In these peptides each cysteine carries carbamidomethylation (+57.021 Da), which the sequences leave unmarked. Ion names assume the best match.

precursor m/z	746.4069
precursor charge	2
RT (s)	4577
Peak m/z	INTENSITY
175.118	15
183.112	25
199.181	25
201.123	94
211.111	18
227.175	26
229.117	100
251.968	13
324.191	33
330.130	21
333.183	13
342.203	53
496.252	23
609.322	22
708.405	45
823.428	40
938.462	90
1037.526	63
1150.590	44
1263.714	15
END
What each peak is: y1 +R at 175.118; y3 +TG at 333.183; y4 +Y at 496.252; y6 +VL at 708.405; y7 +D at 823.428; y8 +D at 938.462; y9 +V at 1037.526; y10 +L at 1150.590; y11 +I at 1263.714; b2 +EV at 229.117; b3 +I at 342.203; b2-H2O at 211.111; b3-H2O at 324.191; a2 at 201.123; int(IL-CO) at 199.181; int(IL) at 227.175; int(VDD) at 330.130
Peptide: EVILVDDVLYTGR
Est. probability: 99%
Alternative assignments: none in contention
Mods: none | Elemental formula: C67H110N16O22 | Precursor mass error: +0.8 ppm | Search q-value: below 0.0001 | Protein match: Bifunctional protein PyrR (pyrR, Q04K45) | Position in protein: 92-104 | Measured neutral mass: 1490.799 Da

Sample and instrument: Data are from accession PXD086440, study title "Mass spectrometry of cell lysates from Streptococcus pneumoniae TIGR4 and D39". Species listed for the study: Streptococcus pneumoniae TIGR4 and Streptococcus pneumoniae D39. Experimental condition: strain: TIGR4; genotype: wild type; material: cell lysate; extract: size-exclusion fractions 4-5, >10 kDa, SDS-PAGE band. Digestion: trypsin. Instrument for these spectra: Q Exactive HF.